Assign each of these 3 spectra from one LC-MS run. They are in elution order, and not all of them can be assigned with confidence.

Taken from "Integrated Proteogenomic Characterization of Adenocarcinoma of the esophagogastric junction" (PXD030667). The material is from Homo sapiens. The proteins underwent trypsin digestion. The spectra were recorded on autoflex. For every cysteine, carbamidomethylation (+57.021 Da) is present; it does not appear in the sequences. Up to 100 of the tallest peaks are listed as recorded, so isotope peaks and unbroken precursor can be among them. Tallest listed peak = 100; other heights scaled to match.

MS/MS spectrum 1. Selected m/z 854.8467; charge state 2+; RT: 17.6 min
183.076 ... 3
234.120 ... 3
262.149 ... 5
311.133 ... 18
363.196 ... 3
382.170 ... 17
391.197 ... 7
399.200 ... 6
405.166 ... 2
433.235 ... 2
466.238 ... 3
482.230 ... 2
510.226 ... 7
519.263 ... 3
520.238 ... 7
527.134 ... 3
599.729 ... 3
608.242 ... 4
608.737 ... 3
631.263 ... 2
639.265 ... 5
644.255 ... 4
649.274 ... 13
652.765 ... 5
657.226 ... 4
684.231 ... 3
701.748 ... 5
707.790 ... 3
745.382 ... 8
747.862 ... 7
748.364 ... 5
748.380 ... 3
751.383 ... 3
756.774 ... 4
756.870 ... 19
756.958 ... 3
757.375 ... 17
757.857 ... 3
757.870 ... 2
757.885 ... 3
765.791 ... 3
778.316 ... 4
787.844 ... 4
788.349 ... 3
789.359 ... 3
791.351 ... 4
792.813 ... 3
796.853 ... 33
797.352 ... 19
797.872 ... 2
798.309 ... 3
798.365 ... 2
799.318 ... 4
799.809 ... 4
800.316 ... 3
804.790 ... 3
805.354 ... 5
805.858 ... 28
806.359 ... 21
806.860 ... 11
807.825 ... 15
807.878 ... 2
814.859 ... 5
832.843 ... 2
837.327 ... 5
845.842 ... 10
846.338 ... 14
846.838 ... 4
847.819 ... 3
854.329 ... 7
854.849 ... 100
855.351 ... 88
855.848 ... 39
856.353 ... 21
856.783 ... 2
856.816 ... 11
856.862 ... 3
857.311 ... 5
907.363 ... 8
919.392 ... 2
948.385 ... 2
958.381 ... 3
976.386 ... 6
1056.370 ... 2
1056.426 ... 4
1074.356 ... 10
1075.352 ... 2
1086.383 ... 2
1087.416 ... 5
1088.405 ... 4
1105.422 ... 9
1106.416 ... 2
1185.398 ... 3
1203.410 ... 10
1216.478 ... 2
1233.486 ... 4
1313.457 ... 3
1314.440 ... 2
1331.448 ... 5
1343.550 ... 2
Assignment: LHQS[+79.9663]AS[+79.9663]SSTSSLSTR, 20% / LHQSAS[+79.9663]S[+79.9663]STSSLSTR, 20% / LHQS[+79.9663]ASS[+79.9663]STSSLSTR, 15% / LHQS[+79.9663]ASSS[+79.9663]TSSLSTR, 15%
Fragment assignments, assuming the first:
854.849 parent²⁺
855.351 parent²⁺+i
855.848 parent²⁺+2i
805.858 parent-H3PO4²⁺
806.359 parent-H3PO4²⁺+i
856.353 parent²⁺+3i
846.338 parent-NH3²⁺
806.860 parent-H3PO4²⁺+2i
845.842 parent-H2O²⁺
657.226 y12-NH3²⁺
846.838 parent-NH3²⁺+i
798.309 y14²⁺
519.263 b5-H3PO4
751.383 y7
1313.457 y12-NH3
363.196 y3

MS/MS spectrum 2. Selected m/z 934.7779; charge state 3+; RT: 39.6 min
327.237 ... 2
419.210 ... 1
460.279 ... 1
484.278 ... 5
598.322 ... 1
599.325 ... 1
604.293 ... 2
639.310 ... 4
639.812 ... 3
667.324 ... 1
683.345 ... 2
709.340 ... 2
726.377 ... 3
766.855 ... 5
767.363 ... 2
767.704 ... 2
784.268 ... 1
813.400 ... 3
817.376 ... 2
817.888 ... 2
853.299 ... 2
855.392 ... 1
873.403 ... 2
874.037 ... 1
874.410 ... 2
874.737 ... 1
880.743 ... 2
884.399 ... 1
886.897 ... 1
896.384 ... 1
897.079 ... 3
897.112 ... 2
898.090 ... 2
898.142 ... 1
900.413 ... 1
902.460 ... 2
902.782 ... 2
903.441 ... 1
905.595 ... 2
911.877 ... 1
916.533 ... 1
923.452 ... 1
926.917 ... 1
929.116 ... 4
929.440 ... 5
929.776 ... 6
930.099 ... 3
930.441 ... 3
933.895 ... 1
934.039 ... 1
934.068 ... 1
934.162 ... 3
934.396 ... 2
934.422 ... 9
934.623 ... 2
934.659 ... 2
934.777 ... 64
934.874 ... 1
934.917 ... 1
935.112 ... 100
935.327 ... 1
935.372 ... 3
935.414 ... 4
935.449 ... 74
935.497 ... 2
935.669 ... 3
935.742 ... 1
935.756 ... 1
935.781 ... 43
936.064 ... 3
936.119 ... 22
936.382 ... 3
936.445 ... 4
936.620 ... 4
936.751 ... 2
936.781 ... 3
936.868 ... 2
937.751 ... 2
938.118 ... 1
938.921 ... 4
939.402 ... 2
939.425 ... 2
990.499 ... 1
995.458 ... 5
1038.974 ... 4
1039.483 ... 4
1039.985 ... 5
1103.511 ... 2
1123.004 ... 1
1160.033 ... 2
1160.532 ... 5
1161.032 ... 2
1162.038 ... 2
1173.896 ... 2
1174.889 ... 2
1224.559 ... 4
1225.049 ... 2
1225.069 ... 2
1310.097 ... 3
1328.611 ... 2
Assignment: LAGIENQSLDQTPQSHS[+79.9663]SEQIQAIK, 40% / LAGIENQSLDQTPQSHSS[+79.9663]EQIQAIK, 40% / LAGIENQSLDQTPQS[+79.9663]HSSEQIQAIK, 15%
Fragment assignments, assuming the first:
935.112 parent³⁺+i
934.777 parent³⁺
484.278 b5
995.458 y17²⁺
1039.985 y18²⁺+2i
766.855 y13²⁺
1160.532 y20²⁺+i
1039.483 y18²⁺+i
938.921 y16²⁺
929.116 parent-NH3³⁺
1224.559 y21²⁺
1038.974 y18²⁺
726.377 b7
813.400 b8
897.079 y24³⁺
817.376 y14²⁺
1160.033 y20²⁺
1328.611 b24²⁺
939.425 y16²⁺+i
767.363 y13²⁺+i
1225.069 y21²⁺+i
873.403 y23³⁺
709.340 b7-NH3
1161.032 y20²⁺+2i
598.322 b6

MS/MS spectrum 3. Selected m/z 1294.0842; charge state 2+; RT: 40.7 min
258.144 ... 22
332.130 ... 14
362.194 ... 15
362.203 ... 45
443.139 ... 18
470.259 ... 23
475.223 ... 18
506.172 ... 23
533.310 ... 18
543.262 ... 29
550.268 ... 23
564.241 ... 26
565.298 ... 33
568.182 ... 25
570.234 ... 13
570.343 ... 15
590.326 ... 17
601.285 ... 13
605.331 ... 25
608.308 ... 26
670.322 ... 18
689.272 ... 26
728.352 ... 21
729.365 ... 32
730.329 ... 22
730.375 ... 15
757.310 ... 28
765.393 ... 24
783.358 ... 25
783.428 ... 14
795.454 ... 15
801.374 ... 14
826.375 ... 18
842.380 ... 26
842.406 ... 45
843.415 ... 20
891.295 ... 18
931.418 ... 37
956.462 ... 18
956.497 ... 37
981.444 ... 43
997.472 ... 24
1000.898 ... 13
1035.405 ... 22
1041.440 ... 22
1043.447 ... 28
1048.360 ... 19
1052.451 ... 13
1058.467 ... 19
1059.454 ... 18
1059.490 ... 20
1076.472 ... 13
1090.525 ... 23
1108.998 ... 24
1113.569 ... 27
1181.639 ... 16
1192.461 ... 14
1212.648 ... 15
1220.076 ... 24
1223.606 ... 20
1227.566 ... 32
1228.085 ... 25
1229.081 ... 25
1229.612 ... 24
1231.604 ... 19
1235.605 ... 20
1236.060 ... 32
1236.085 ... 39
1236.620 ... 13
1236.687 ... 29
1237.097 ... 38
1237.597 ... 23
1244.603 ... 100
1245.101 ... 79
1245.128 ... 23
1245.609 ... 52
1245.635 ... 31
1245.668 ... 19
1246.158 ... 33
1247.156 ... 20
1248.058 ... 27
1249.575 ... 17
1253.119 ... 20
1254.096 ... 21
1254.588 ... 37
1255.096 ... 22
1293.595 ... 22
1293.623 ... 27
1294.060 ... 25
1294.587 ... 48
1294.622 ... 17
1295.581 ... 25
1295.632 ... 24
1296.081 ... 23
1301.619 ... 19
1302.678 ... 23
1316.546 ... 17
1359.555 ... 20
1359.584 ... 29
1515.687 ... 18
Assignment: RAELVCLNNTEISENSS[+79.9663]DLSQK, 45% / RAELVCLNNTEIS[+79.9663]ENSSDLSQK, 20% / RAELVCLNNT[+79.9663]EISENSSDLSQK, 10% / RAELVCLNNTEISENS[+79.9663]SDLSQK, 10%
Fragment assignments, assuming the first:
362.203 y3
956.497 b8
729.365 b6
757.310 y6
258.144 y2-NH3
1059.454 y18²⁺
730.375 b6+i
1076.472 y10-H3PO4